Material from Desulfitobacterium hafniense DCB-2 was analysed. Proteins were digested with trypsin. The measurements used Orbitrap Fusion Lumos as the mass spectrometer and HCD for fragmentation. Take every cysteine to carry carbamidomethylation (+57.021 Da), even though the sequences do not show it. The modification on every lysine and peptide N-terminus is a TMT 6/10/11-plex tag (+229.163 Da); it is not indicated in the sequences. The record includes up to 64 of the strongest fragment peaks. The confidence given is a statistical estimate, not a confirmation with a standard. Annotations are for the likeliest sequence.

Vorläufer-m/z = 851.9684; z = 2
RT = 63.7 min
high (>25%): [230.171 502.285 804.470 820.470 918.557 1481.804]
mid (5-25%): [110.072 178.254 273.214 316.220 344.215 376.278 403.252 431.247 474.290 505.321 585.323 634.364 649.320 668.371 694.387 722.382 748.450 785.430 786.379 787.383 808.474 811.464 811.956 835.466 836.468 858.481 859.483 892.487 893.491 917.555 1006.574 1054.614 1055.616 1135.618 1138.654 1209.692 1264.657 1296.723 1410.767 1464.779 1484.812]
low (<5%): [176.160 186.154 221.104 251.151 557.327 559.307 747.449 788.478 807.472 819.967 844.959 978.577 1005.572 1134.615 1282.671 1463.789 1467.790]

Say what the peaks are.
ion	m/z
y1	376.278
y2	505.321
y3	634.364
y4	747.449
y5	804.470
y6	917.555
y7	1054.614
b1	344.215
b2	431.247
b3	502.285
b4	649.320
b5	786.379
b4-64	585.323
b5-64	722.382
b6-64	835.466
b7-64	892.487
b8-64	1005.572
b9-64	1134.615
a1	316.220
a2	403.252
a3	474.290
precursor-64^2+	819.967
imm H	110.072
whole tag	230.171
b6-64 13C	836.468
b8-64 13C	1006.574
y7 13C	1055.616

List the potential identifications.
#1 NSAM(ox)HLGLEEK	99%

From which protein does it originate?
Quinolinate synthase (nadA, B8FY93), residues 183 to 193.